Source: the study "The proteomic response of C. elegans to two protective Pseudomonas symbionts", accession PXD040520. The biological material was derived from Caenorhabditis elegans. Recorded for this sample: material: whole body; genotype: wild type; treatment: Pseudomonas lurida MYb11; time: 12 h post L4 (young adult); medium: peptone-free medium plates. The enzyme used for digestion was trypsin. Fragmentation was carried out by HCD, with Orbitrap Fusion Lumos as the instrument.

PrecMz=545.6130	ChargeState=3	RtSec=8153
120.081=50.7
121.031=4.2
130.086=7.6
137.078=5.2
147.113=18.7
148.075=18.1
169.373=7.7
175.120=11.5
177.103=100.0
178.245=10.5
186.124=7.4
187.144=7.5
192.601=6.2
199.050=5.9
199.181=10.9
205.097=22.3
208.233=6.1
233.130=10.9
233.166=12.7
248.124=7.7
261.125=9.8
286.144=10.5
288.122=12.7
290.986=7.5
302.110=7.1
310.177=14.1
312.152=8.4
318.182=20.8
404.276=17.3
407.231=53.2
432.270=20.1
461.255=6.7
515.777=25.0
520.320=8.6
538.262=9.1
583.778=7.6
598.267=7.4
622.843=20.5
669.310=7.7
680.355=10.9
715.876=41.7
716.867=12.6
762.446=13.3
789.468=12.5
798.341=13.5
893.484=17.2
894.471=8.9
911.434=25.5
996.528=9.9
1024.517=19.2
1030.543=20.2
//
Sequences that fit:
- GFADTLHMELLPYK	0.99
Chemical formula: C76H115N17O21S
Calculated mass: 1633.8174 Da
Precursor error: -0.1 ppm
Matched intensity: 56%
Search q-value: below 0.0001
From protein: 3-dehydrosphinganine reductase (CELE_Y37E11AM.3, U4PBL3)
Location: 203-216
Residues the ladder does not order: G1-F2, T5-L6, E9-L10
Peak annotations: F immonium = 120.081; y(1)-17 = 130.086; y(1) = 147.113; a(2) = 177.103; b(2) = 205.097; internal-PY-28 = 233.130; internal-PY = 261.125; internal-ADT = 288.122; y(2) = 310.177; y(3) = 407.231; y(8)(2+) = 515.777; y(4) = 520.320; y(10)(2+) = 622.843; y(11)(2+) = 680.355; y(12)(2+) = 715.876; y(6) = 762.446; y(7) = 893.484; y(8) = 1030.543